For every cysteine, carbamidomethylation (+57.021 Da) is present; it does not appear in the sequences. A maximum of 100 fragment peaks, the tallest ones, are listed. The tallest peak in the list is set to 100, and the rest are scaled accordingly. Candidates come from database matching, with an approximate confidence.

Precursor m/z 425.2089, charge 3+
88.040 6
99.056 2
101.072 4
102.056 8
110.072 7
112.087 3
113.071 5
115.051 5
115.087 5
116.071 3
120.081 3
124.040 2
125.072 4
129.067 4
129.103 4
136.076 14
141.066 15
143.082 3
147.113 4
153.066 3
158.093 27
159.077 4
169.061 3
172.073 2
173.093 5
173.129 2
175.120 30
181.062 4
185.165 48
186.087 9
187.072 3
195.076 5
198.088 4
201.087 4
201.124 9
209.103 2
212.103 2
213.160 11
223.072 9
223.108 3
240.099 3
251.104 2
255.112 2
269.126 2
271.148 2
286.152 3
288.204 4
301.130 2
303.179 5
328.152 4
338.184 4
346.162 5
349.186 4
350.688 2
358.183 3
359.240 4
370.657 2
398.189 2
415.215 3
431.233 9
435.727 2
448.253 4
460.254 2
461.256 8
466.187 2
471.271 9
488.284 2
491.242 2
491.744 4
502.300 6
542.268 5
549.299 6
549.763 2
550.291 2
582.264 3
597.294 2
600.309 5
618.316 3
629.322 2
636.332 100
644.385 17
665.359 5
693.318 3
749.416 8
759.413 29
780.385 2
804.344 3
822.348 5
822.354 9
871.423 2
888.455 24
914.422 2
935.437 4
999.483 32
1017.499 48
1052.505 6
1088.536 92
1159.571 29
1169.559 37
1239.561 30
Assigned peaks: 175.120 y1 | 288.204 y2 | 359.240 y3 | 488.284 y4 | 644.385 y5 | 759.413 y6 | 888.455 y7 | 1017.499 y8 | 1088.536 y9 | 1159.571 y10 | 186.087 b2 | 871.423 y7-NH3 | 435.727 y7-H2O²⁺ | 999.483 y8-H2O | 169.061 b2-NH3 | 240.099 b3-NH3 | 158.093 a2 | 88.040 immonium D | 102.056 immonium E | 112.087 immonium R-NH3
Putative IDs:
1) NAAEEDREALR 0.99
Modified residues: none; Monoisotopic mass: 1272.6058 Da; Share of listed intensity explained: 41%; Neutral mass: 1272.605 Da; Residues whose order the peaks leave open: none

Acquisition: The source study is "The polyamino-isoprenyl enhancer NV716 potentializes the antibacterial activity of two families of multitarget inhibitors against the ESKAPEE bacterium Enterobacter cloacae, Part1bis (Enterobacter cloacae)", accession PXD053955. Species: Enterobacter cloacae. Experimental condition: strain: ATCC 23355; material: cell lysate; extract: streptavidin enrichment of click-labelled proteins. Proteolysis was carried out with trypsin. Spectrometer: Q Exactive Plus. Fragments with a clear isotope pattern were recalculated as singly charged ions.